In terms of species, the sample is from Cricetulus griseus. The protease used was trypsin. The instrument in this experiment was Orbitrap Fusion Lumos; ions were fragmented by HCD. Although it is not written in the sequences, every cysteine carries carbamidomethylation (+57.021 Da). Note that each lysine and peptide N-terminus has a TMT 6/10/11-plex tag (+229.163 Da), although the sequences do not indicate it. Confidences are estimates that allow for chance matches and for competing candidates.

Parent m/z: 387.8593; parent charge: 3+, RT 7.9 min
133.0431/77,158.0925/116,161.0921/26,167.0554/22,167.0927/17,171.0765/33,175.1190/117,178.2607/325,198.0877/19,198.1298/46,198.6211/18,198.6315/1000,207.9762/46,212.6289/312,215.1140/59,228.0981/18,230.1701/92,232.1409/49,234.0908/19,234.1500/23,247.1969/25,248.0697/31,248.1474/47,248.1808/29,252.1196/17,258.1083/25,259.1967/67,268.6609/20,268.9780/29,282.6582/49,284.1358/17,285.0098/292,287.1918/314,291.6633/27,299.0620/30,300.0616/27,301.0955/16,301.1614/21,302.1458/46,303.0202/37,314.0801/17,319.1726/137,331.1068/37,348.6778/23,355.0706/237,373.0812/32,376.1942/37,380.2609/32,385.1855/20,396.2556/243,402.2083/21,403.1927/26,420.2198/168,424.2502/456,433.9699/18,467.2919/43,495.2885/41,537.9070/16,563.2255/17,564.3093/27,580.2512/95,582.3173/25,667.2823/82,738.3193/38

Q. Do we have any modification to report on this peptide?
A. The answer is no.

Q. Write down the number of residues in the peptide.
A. A total of 9 residues.

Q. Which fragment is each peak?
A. 133.0431 [imm(C(cam))], 158.0925 [y1-NH3], 175.1190 [y1], 212.6289 [b2++], 215.1140 [y2-NH3], 230.1701 [tag ion], 232.1409 [y2], 248.0697 [int. SC], 248.1474 [b3++], 259.1967 [a1], 282.6582 [b4-H2O++], 287.1918 [b1], 291.6633 [b4++], 301.1614 [y3-H2O], 302.1458 [y3-NH3], 319.1726 [y3], 396.2556 [a2], 402.2083 [y4-H2O], 403.1927 [y4-NH3], 420.2198 [y4], 424.2502 [b2], 467.2919 [a3], 495.2885 [b3], 563.2255 [y5-NH3], 564.3093 [b4-H2O], 580.2512 [y5], 582.3173 [b4], 667.2823 [y6], 738.3193 [y7]

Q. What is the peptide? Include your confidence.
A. GHASCTSGR
Estimated probability: 99%

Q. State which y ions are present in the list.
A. y1, y2, y3, y4, y5, y6 and y7.

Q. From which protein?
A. Scaffold attachment factor B2 isoform X1 (Safb2, A0A9J7H1T5), residues 434 to 442.

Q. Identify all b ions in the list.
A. b1, b2, b3 and b4.

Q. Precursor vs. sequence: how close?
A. That is an error of +0.1 ppm, since the calculated m/z is 387.8593.